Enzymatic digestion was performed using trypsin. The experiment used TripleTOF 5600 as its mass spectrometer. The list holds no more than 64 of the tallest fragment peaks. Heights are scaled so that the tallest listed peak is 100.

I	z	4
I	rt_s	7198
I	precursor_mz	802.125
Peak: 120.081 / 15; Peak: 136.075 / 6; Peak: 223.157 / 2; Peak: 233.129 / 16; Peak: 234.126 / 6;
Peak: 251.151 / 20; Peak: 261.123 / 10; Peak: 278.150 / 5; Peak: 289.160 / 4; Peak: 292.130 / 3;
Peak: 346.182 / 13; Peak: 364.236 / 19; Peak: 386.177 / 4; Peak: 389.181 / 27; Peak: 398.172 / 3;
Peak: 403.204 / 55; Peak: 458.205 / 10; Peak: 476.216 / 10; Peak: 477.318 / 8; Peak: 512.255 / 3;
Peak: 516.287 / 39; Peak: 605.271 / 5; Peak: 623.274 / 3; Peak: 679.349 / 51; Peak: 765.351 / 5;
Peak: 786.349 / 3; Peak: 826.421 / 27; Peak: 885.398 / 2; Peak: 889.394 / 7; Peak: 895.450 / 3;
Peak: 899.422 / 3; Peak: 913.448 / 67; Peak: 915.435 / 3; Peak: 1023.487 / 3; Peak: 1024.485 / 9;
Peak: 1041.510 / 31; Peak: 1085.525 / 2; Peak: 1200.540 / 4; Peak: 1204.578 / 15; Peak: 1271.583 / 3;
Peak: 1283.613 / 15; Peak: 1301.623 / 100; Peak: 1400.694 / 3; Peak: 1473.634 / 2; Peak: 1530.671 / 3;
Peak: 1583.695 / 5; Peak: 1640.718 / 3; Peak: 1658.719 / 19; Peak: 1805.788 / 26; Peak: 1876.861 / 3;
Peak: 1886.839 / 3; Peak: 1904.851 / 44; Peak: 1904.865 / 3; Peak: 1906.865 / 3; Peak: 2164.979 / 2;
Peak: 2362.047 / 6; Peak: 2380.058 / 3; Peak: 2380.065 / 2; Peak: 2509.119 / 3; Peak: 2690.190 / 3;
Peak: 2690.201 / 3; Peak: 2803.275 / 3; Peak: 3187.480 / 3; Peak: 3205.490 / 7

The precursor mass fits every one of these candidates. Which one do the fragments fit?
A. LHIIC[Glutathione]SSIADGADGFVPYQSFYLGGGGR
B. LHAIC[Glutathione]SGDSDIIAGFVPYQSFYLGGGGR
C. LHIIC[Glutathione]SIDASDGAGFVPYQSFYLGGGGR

C - LHIIC[Glutathione]SIDASDGAGFVPYQSFYLGGGGR.

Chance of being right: 0.90
Annotated peaks: imm. F at 120.081, imm. Y at 136.075, a2 at 223.157, internal-PY-CO at 233.129, b2 at 251.151, internal-PY at 261.123, y3 at 289.160, internal-YQ at 292.130, y4 at 346.182, b3 at 364.236, y5-NH3 at 386.177, internal-PYQ at 389.181, internal-SFY at 398.172, y5 at 403.204, internal-PYQS at 476.216, b4 at 477.318, y10-H2O^2+ at 512.255, y6 at 516.287, y7 at 679.349, internal-PYQSFY at 786.349, y8 at 826.421, b5 at 885.398, y9-H2O at 895.450, y9 at 913.448, y18-H2O^2+ at 915.435, y10-H2O at 1023.487, y10-NH3 at 1024.485, y10 at 1041.510, b7 at 1085.525, b8 at 1200.540, y11 at 1204.578, b9 at 1271.583, y12-H2O at 1283.613, y12 at 1301.623, y13 at 1400.694, b11 at 1473.634, b12 at 1530.671, b13-H2O at 1583.695, b14-H2O at 1640.718, b14 at 1658.719, b15 at 1805.788, a16 at 1876.861, b16-H2O at 1886.839, b16 at 1904.851, b18 at 2164.979, b20-H2O at 2362.047, b20 at 2380.058, b21-H2O at 2509.119, b22 at 2690.190, b23 at 2803.275, prec at 3205.490